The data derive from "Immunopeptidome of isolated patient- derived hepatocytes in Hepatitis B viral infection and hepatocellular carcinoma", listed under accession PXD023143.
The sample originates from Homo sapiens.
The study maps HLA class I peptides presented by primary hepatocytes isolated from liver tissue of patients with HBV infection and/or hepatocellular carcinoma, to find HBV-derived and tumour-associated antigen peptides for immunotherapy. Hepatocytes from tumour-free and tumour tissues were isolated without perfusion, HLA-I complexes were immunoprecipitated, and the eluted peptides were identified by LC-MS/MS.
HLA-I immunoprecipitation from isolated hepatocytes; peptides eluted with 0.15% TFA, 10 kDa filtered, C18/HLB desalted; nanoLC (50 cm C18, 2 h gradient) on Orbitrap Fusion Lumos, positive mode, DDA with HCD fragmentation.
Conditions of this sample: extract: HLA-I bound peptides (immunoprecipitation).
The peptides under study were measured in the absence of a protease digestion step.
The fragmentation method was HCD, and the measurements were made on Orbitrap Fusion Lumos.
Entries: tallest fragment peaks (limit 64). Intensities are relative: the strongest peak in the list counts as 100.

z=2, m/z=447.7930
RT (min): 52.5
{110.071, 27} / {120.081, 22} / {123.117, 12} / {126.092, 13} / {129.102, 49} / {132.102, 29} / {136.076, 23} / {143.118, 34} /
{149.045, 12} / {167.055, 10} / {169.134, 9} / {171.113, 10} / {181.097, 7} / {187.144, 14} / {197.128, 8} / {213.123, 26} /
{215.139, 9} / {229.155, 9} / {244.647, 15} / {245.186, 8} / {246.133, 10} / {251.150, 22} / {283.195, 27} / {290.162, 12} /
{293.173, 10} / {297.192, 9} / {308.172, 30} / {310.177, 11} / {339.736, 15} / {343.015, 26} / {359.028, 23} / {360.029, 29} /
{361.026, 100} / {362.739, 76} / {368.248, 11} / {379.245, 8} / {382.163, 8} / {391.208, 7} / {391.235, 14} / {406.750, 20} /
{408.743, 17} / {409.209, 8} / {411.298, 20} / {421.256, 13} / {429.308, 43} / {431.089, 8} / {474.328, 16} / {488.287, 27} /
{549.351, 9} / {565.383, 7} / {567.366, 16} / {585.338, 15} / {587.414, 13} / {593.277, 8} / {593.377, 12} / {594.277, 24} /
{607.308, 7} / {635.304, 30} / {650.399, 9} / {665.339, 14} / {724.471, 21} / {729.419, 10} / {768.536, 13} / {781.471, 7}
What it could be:
* AVHLKTLL (99%)
Elemental formula: C42H75N11O10
Monoisotopic mass: 893.5698 Da
Intensity explained: 28%
Bond coverage: 6 of 7
Protein match: Proline-rich nuclear receptor coactivator 1 (PNRC1, Q12796)
Peak labels:
mz,ion
132.102,y_1
245.186,y_2
474.328,y_4
587.414,y_5
724.471,y_6
362.739,y_6(2+)
171.113,b_2
308.172,b_3
421.256,b_4
549.351,b_5
650.399,b_6
229.155,y_4-NH3(2+)
290.162,b_3-H2O
143.118,a_2
379.245,internal-HLK
110.071,H immonium